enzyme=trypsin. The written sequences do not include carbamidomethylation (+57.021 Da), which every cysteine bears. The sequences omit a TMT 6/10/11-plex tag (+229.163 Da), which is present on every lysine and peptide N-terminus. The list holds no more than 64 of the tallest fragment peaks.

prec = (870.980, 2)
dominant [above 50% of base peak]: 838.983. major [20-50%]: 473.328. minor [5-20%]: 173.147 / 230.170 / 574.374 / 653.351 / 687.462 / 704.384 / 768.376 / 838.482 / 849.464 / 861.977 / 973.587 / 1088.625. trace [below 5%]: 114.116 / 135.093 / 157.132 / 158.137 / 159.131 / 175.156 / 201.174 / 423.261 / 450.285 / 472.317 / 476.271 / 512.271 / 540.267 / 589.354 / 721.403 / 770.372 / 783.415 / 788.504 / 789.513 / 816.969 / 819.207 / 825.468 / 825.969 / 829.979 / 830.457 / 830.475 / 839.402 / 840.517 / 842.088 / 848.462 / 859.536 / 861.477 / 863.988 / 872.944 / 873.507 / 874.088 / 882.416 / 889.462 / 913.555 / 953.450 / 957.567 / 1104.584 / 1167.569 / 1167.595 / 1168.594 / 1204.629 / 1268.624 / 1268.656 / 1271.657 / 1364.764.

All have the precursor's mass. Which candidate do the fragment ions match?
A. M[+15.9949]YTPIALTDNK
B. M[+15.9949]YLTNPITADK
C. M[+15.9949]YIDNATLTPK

The answer is C. Matched b and y ions stand at 2 for A, 5 for B and 15 for C.

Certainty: confident, 99%
Interpreted peaks:
230.170: tag ion
473.328: y2+
476.271: b2-CH4SO+
512.271: a2+
540.267: b2+
574.374: y3+
589.354: b3-CH4SO+
653.351: b3+
687.462: y4+
704.384: b4-CH4SO+
768.376: b4+
788.504: y5+
838.983: prec-CH4SO++
859.536: y6+
861.977: prec-H2O++
882.416: b5+
889.462: b6-CH4SO+
953.450: b6+
973.587: y7+
1088.625: y8+
1167.595: b8+
1204.629: b9-CH4SO+
1268.624: b9+
1364.764: y10+